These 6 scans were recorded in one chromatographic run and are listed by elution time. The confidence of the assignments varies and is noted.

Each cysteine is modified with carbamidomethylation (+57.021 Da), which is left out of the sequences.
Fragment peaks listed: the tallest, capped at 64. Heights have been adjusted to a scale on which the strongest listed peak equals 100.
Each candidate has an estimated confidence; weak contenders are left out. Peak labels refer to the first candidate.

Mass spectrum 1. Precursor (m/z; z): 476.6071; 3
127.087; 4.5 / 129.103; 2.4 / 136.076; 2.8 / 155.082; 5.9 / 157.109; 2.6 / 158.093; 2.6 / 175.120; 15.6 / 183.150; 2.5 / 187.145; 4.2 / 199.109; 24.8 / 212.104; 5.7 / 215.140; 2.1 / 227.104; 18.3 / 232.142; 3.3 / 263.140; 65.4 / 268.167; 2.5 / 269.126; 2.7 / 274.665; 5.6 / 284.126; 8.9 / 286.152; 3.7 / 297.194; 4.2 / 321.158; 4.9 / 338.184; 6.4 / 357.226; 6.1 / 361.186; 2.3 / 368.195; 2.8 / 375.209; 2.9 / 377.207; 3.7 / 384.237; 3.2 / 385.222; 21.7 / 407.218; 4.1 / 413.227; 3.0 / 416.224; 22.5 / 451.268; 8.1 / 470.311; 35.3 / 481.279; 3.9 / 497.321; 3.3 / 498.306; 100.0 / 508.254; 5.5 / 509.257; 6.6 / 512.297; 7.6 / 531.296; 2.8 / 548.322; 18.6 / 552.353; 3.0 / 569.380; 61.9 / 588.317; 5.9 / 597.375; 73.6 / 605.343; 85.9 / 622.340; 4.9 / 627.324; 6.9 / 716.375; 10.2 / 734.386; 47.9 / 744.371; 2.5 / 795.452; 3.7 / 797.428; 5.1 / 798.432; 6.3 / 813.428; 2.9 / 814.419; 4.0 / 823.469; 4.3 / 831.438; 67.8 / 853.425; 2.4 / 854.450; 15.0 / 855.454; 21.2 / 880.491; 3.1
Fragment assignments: nothing assigned
First choice: none found

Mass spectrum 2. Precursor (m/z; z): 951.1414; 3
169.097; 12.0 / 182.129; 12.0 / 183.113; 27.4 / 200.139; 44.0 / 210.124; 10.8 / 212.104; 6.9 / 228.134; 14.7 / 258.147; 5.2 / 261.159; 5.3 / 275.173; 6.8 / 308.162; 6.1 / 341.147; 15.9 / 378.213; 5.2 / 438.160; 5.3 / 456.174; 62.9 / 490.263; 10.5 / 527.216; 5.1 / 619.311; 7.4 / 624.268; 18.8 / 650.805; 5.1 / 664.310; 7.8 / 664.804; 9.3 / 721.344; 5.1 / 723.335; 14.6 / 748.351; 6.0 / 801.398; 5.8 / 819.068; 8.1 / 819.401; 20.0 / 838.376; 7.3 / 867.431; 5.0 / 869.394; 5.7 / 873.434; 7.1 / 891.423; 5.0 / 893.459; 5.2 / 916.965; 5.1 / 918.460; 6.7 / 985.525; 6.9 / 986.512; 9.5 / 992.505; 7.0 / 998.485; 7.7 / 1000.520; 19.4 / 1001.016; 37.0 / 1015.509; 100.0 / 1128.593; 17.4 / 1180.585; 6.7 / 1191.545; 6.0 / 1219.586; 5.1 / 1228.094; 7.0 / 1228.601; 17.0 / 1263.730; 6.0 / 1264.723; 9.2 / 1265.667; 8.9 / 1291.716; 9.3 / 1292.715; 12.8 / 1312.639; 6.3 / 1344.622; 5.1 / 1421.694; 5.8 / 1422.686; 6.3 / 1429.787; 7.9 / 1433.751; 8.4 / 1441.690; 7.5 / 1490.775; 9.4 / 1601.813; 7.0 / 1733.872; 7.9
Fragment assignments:
275.173: y2
490.263: y4
619.311: y5
748.351: y6
918.460: y8
1015.509: y9
1128.593: y10
1265.667: y11
1433.751: y13
1490.775: y14
1733.872: y16
867.431: y16 2+
916.965: y17 2+
1001.016: y19 2+
1228.601: y24 2+
1312.639: y26 2+
228.134: b2
258.147: y2-NH3
998.485: y9-NH3
1601.813: y15-NH3
801.398: y15-NH3 2+
992.505: y19-NH3 2+
1219.586: y24-H2O 2+
210.124: b2-H2O
308.162: b3-NH3
378.213: b4-H2O
1344.622: b14-NH3
200.139: a2
169.097: internal PA
212.104: internal PGG
341.147: internal PGGE
456.174: internal PGGED
First choice: QVPAPGGEDPAVN[+0.9840]QGPAHLPGLEESQQK (prob. 80%); or QVPAPGGEDPAVNQ[+0.9840]GPAHLPGLEESQQK (prob. 20%)
The fragments leave the site open.

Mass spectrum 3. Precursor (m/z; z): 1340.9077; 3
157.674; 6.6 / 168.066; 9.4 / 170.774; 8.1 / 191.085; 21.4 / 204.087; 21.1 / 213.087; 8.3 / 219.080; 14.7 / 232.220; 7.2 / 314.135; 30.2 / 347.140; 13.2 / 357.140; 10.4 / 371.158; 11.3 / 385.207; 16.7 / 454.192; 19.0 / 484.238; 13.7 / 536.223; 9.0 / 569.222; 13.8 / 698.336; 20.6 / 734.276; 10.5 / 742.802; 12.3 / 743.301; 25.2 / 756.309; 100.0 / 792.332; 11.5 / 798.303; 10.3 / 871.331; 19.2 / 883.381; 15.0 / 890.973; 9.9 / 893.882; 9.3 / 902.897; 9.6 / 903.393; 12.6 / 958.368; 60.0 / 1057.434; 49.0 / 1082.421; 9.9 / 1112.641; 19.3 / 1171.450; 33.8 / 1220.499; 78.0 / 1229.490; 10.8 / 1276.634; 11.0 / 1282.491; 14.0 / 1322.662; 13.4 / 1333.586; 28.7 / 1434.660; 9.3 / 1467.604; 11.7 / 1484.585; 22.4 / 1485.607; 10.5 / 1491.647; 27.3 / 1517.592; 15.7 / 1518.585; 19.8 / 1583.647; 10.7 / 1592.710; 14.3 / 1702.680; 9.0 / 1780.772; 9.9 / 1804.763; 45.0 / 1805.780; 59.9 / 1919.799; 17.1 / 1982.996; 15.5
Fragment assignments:
536.223: y4
756.309: y6
871.331: y7
958.368: y8
1057.434: y9
1220.499: y10
1333.586: y11
1434.660: y12
1491.647: y13
1592.710: y14
1804.763: y16
902.897: y16 2+
1919.799: y17
219.080: b2
347.140: b3
1082.421: b10
1229.490: b11
1517.592: b13
893.882: y16-H2O 2+
191.085: a2
213.087: internal DP
314.135: internal PTD
357.140: internal PGSD
371.158: internal PDTG
385.207: internal DVAV
484.238: internal PTDVA
903.393: y16 2+ M+1
1518.585: b13 M+1
1805.780: y16 M+1
First choice: SMQPGSDQNHFCQPTDVAVDPDTGTIYVSDGYCNSR isolated at M+2 (prob. 90%)

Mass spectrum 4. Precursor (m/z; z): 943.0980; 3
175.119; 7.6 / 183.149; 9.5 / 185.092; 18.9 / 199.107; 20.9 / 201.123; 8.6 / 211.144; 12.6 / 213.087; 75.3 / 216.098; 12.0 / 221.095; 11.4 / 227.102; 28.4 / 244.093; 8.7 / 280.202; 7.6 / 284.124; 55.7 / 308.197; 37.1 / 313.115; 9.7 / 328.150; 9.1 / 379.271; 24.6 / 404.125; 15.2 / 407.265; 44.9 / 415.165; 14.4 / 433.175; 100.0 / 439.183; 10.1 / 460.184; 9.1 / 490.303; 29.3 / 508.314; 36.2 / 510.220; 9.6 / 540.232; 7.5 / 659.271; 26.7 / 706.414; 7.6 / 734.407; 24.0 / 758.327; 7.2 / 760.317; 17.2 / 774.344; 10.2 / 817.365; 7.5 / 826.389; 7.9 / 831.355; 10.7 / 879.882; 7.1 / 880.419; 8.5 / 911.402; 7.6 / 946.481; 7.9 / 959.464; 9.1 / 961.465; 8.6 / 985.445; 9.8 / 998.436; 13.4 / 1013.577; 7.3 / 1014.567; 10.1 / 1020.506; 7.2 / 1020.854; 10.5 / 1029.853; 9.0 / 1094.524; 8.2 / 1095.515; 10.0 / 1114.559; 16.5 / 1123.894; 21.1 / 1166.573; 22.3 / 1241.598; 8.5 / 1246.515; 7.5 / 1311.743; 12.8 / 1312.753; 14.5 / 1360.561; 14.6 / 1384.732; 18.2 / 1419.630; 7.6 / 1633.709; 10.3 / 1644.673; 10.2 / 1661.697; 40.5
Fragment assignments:
221.095: y2
433.175: y4
659.271: y6
760.317: y7
1166.573: y11
244.093: b2
404.125: b3
1246.515: b10
1360.561: b11
1661.697: b14
831.355: b14 2+
879.882: b15 2+
415.165: y4-H2O
1644.673: b14-NH3
216.098: a2
1633.709: a14
284.124: internal PDA
308.197: internal PPL
328.150: internal TPE
407.265: internal PPLV
439.183: internal PEPD
508.314: internal PPLVT
510.220: internal PEPDA
First choice: NECFLSHKDDNPGFPPLVTPEPDAM (prob. 90%)
Termini: one end was not made by the enzyme

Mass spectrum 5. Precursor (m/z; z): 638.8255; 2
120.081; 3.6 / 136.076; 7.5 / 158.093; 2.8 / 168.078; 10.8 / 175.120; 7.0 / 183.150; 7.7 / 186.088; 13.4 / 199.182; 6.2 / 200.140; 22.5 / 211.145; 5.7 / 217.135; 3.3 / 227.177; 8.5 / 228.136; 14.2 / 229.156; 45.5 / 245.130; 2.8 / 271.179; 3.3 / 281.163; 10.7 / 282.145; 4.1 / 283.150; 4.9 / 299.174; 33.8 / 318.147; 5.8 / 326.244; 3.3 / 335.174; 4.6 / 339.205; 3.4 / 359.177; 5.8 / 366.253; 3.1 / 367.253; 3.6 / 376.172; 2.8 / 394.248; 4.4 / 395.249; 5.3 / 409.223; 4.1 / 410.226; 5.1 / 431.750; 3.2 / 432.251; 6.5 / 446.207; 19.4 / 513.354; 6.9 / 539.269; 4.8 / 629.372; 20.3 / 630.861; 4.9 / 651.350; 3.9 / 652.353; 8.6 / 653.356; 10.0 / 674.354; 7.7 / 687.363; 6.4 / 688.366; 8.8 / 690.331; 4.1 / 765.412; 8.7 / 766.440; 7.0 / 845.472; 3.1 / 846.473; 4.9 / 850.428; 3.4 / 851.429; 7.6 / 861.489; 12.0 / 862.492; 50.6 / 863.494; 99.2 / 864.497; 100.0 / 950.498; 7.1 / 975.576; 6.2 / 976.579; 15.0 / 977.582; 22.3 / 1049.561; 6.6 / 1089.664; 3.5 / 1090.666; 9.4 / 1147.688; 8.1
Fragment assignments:
229.156: y2
674.354: y6
228.136: b2
359.177: b3
211.145: y2-H2O
339.205: y3-H2O
200.140: a2
120.081: imm F
136.076: imm Y
First choice: NIMPFPGYQPL (prob. 55%)

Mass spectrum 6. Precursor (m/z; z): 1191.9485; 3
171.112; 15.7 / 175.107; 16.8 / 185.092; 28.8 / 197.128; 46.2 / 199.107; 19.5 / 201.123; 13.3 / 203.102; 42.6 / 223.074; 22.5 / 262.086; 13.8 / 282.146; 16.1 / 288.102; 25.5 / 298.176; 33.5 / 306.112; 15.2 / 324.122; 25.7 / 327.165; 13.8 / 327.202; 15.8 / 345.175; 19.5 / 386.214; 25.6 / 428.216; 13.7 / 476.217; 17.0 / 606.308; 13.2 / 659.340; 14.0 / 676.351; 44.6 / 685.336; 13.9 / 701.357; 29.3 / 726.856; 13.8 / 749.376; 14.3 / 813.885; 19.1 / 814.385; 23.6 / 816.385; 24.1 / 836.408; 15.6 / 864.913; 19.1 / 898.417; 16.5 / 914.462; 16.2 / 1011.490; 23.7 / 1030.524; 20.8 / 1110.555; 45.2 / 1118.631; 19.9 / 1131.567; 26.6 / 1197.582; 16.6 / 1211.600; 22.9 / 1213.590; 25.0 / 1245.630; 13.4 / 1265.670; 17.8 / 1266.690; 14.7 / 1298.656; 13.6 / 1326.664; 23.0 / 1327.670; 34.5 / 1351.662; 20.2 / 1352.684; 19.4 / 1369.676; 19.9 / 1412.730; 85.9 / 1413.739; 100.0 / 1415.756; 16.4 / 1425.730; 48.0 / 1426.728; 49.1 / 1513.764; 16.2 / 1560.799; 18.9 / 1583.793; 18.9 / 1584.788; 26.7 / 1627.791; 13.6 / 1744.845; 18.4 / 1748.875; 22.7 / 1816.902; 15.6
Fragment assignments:
386.214: y3
701.357: y6
816.385: y7
1030.524: y9
1131.567: y10
1412.730: y13
1110.555: y20 2+
327.202: b3
1118.631: b11
1583.793: b15
1298.656: y12-NH3
1584.788: b30-H2O 2+
1413.739: y13 M+1
First choice: VLNIAQAHSLAFSCAQLSTFPALTTLDLSDNPR isolated at M+2 (prob. 80%)

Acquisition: Sample organism: Zalophus californianus. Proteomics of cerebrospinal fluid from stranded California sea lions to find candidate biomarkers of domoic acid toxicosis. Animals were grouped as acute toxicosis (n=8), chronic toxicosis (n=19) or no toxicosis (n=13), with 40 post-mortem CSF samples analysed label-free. enzyme=trypsin. Instrument for these spectra: Orbitrap Fusion Lumos.